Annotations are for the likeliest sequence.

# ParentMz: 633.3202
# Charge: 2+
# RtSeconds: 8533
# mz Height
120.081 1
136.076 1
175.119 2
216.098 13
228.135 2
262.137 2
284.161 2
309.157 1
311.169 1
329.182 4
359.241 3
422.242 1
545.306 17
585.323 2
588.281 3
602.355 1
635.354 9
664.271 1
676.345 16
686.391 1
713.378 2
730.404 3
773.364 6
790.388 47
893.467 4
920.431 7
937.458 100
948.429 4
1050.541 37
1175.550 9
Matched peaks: 175.119 [y1 +R], 359.241 [y3 +IA], 545.306 [y5 +GE], 676.345 [y6 +M], 790.388 [y7 +N], 937.458 [y8 +F], 1050.541 [y9 +I], 216.098 [b2 +TN], 329.182 [b3 +I], 773.364 [y7-NH3], 920.431 [y8-NH3], 311.169 [b3-H2O], 228.135 [int NI], 120.081 [imm(F)]
Sequences that fit:
#1 TNIFNMGEIAR (near certain)
Modified residues: none | Formula: C54H88N16O17S | Precursor mass error: +1.9 ppm | Explained intensity: 85% | Cleavages seen: 7 of 10

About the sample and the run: The study covers Homo sapiens and Toxoplasma gondii RH. Experimental condition: strain: RH AP2XII-1 mAID / AP2XI-2 mAID; material: infected human foreskin fibroblast cells; genotype: AP2XII-1 and AP2XI-2 conditional double knockdown (auxin-inducible degron); treatment: indole-3-acetic acid (AP2 depletion); time: 48 h; medium: DMEM with 10% fetal bovine serum. Digestion was done with trypsin. The data come from Q Exactive HF.